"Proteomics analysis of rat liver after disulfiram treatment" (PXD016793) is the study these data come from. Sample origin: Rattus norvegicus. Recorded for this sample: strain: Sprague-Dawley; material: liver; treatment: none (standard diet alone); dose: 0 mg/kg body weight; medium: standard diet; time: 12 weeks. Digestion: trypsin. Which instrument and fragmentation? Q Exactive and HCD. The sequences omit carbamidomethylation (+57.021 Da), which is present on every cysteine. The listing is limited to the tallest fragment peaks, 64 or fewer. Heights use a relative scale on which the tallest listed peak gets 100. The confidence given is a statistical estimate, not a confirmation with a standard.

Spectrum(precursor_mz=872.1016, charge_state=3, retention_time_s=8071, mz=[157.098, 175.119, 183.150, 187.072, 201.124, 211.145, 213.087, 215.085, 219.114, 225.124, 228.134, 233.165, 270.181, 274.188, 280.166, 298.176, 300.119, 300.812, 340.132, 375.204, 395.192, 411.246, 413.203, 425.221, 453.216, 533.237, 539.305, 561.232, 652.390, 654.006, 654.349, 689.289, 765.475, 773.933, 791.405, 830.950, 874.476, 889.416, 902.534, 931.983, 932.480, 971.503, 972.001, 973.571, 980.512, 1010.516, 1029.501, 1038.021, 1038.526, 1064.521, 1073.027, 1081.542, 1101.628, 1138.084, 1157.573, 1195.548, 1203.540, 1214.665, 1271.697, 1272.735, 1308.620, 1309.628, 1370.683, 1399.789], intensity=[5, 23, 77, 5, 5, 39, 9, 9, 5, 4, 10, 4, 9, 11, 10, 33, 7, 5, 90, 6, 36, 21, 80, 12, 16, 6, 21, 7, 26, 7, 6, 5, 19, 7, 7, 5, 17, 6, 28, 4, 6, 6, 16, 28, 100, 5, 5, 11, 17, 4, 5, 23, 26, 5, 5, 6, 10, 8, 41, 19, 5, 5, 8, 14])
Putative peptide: no reliable match
Measured neutral mass: 2613.283 Da